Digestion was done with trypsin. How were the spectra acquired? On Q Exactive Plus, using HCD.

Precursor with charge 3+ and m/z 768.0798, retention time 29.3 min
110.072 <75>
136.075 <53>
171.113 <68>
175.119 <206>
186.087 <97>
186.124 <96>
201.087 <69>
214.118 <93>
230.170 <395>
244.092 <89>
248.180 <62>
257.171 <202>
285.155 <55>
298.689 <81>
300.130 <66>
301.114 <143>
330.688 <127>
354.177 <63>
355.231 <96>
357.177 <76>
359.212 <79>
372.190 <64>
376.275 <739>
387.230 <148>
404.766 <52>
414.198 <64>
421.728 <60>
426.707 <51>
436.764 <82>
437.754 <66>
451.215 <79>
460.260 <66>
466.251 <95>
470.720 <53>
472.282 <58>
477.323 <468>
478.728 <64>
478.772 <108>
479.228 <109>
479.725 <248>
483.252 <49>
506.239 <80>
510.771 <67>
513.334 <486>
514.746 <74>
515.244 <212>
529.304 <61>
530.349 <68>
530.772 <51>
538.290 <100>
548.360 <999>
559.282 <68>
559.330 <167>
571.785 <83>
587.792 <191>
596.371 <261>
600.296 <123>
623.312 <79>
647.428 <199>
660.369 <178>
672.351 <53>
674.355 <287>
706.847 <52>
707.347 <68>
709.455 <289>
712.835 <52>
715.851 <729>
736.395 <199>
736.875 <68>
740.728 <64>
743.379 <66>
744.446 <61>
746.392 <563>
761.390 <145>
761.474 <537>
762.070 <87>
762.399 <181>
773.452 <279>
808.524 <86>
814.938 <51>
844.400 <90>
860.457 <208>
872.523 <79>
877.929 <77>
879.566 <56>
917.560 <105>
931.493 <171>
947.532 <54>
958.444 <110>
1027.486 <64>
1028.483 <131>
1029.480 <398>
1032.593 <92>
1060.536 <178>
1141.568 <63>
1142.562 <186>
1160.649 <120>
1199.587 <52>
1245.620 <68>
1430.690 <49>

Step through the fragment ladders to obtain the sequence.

Precursor at m/z 768.0798 and 3+, hence neutral mass 2301.218 Da.

y ladder (C-terminus first), start = water + proton (19.018):
y1 376.275: +357.257 = K(+229.16)
y2 513.334: +137.059 = H
y3 660.369: +147.035 = M(+15.99)
y4 773.452: +113.083 = L/I
y5 872.523: +99.071 = V
Final y -> MH+: 1429.70 = a gap, not read here

Beginning at a proton (1.007), read the b ions from the N-terminus:
b1 359.212: +358.205 = E with the terminal +229.16
b2 460.260: +101.048 = T
b3 559.330: +99.070 = V
b4 674.355: +115.025 = perhaps D
b5 761.390: +87.035 = S
b6 860.457: +99.067 = V
b7 931.493: +71.036 = A
b8 1060.536: +129.043 = E
b 1245.620: +185.084 = a gap that may be A + N, or G + Q (this step gives no order)
b 1430.690: +185.070 = a gap that may be A + N, or G + Q (this step gives no order)

Result: [TMT6plex]-ETV[115.025]SVAE[185.084][185.070]VLM[Oxidation]HK[TMT6plex], incomplete where a mass is shown. Read L as L or I.

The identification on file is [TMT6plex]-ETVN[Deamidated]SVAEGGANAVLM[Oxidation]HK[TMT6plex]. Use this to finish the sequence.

N[Deamidated] accounts for the 115.025 gap (calc. 115.027).
GGA accounts for the 185.084 gap (calc. 185.080).
NA accounts for the 185.070 gap (calc. 185.080).
Its calculated mass is 2301.204 Da, and the precursor gives 2301.218.

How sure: very strong, 99%
Ion assignments: 110.072 imm(H) | 186.087 int GGA | 230.170 tag ion | 244.092 int EGG | 257.171 y2²⁺ | 285.155 int NAV | 298.689 y3-CH4SO²⁺ | 300.130 int GGAN | 330.688 y3²⁺ | 355.231 y4-CH4SO²⁺ | 357.177 int VAEG | 359.212 b1 | 376.275 y1 | 387.230 y4²⁺ | 404.766 y5-CH4SO²⁺ | 436.764 y5²⁺ | 460.260 b2 | 472.282 y6²⁺ | 513.334 y2 | 529.304 y7²⁺ | 559.330 b3 | 596.371 y3-CH4SO | 660.369 y3 | 674.355 b4 | 709.455 y4-CH4SO | 743.379 b5-H2O | 761.390 b5 | 762.070 prec-H2O³⁺ | 762.399 prec-NH3³⁺ | 773.452 y4 | 808.524 y5-CH4SO | 814.938 y14²⁺ | 860.457 b6 | 872.523 y5 | 879.566 y6-CH4SO | 931.493 b7 | 1060.536 b8 | 1245.620 b11 | 1430.690 b13